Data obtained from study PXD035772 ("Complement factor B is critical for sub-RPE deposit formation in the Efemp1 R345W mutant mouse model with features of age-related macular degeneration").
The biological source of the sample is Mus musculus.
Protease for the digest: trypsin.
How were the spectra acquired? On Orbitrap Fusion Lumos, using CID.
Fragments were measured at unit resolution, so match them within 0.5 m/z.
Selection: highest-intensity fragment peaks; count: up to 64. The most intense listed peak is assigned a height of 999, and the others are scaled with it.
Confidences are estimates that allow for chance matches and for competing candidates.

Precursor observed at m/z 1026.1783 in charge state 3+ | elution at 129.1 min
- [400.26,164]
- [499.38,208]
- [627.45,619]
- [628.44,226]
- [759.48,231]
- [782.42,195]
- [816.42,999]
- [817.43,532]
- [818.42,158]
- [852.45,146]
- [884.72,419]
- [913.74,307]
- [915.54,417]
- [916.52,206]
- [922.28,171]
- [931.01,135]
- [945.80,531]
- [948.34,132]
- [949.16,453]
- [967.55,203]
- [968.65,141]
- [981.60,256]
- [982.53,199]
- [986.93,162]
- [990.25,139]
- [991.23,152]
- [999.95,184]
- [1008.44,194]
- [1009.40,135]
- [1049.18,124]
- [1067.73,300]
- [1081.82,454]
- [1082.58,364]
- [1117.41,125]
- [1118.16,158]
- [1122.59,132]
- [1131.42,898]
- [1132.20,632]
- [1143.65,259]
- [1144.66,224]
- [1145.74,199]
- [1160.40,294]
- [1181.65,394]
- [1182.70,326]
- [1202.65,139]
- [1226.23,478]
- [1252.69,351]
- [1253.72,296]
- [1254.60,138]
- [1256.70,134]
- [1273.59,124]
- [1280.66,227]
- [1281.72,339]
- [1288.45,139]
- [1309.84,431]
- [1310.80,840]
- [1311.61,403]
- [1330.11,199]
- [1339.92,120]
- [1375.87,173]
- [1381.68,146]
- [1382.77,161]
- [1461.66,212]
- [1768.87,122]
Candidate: [+229.1629]-VAVQPQEAEAGPC[+57.0215]ETHDLVGPELTSGR, near certain
Formula: C127[13C]4H211N36[15N]O46S
Source protein: Neurobeachin-like protein 2 (Nbeal2, Q6ZQA0)
Observed mass: 3075.513 Da
Stretches of unproven order: V1-A2, P5-Q6, A8-E9, P12-E14, D17-L18, P21-R27
Peak identities:
816.42: y8
1131.42: b19^2+
627.45: b4
817.43: y8 isotope
1081.82: b18^2+
1309.84: b11
884.72: y16^2+
915.54: y9
1181.65: b9
1252.69: b10
1182.70: b9 isotope
1253.72: b10 isotope
1143.65: y11
981.60: b7
759.48: y7
1280.66: y12
628.44: b4 isotope
1144.66: y11 isotope
499.38: b3
916.52: y9 isotope
967.55: b16^2+
982.53: b7 isotope
1330.11: y25-H2O^2+
400.26: b2
1381.68: y13
852.45: b6
948.34: y18^2+